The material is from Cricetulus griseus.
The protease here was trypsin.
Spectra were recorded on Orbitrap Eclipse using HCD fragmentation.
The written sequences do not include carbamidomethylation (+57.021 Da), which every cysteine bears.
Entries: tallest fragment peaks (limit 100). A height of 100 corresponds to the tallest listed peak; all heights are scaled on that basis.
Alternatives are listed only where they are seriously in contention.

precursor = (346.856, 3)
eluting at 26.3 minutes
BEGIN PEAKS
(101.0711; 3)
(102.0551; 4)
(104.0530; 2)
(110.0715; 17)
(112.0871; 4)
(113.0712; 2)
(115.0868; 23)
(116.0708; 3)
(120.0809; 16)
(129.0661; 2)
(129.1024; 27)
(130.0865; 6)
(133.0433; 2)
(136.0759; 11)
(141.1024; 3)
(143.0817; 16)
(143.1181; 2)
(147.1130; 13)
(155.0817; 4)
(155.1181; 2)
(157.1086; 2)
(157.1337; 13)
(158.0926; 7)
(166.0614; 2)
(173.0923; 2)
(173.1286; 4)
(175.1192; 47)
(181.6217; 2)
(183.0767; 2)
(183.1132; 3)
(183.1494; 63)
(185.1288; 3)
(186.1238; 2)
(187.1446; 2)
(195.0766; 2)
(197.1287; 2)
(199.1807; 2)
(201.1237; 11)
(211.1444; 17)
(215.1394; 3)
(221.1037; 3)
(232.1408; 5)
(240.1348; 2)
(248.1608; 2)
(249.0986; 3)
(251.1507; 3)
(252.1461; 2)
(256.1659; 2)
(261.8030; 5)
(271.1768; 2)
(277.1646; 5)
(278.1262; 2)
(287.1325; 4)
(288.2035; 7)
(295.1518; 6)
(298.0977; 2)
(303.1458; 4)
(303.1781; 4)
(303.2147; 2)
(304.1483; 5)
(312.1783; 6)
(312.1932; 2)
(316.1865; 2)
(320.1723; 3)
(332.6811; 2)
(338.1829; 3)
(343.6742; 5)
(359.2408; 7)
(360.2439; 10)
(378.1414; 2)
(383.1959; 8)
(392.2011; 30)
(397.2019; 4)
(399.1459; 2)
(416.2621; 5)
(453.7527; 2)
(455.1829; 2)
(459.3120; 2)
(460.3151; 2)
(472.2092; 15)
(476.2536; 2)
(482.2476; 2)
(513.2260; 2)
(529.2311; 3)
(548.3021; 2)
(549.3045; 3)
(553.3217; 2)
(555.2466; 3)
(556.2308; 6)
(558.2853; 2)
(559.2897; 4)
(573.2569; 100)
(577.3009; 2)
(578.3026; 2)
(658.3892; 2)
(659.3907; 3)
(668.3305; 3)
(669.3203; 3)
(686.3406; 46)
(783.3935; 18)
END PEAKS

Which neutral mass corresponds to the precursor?
1037.546 Da, i.e. (m/z − 1.00728) × 3.

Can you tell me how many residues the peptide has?
Its length is 9 residues.

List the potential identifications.
AALPITCHR, 0.99

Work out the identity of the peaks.
175.1192 (y(1)); 312.1783 (y(2)); 472.2092 (y(3)); 573.2569 (y(4)); 287.1325 (y(4)++); 686.3406 (y(5)); 343.6742 (y(5)++); 783.3935 (y(6)); 392.2011 (y(6)++); 261.8030 (y(6)+++); 143.0817 (b(2)); 256.1659 (b(3)); 157.1086 (y(1)-H2O); 158.0926 (y(1)-NH3); 295.1518 (y(2)-NH3); 455.1829 (y(3)-NH3); 555.2466 (y(4)-H2O); 556.2308 (y(4)-NH3); 278.1262 (y(4)-H2O++); 668.3305 (y(5)-H2O); 669.3203 (y(5)-NH3); 383.1959 (y(6)-H2O++); 115.0868 (a(2)); 157.1337 (internal AL-CO); 183.1494 (internal LP-CO); 185.1288 (internal AL); 187.1446 (internal IT-CO); 197.1287 (internal IT-H2O); 211.1444 (internal LP); 215.1394 (internal IT); 298.0977 (internal CH); 312.1932 (internal PIT); 399.1459 (internal TCH); 110.0715 (immonium H); 112.0871 (immonium R-NH3); 133.0433 (immonium C(cam))